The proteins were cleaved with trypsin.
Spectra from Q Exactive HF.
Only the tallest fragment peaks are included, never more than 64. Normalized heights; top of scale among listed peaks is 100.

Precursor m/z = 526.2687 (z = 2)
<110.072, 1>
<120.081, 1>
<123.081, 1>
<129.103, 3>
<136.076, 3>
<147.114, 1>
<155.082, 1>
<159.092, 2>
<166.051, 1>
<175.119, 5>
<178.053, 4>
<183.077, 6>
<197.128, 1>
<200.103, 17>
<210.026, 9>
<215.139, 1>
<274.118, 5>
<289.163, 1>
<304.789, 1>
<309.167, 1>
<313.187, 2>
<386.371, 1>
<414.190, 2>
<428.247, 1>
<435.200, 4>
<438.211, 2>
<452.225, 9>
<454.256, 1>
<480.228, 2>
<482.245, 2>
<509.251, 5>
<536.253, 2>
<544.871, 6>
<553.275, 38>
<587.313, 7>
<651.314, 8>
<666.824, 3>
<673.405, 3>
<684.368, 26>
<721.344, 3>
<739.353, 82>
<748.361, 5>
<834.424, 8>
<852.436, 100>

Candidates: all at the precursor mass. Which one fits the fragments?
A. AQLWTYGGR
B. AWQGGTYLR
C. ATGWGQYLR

Candidate A, AQLWTYGGR. Matching b and y ions: 8 for A, 1 for B and 1 for C.

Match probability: 0.99
Annotated peaks: 175.119 y1; 289.163 y3; 452.225 y4; 553.275 y5; 739.353 y6; 852.436 y7; 200.103 b2; 313.187 b3; 435.200 y4-NH3; 536.253 y5-NH3; 721.344 y6-H2O; 834.424 y7-H2O; 183.077 b2-NH3; 482.245 b4-NH3; 136.076 Y immonium; 159.092 W immonium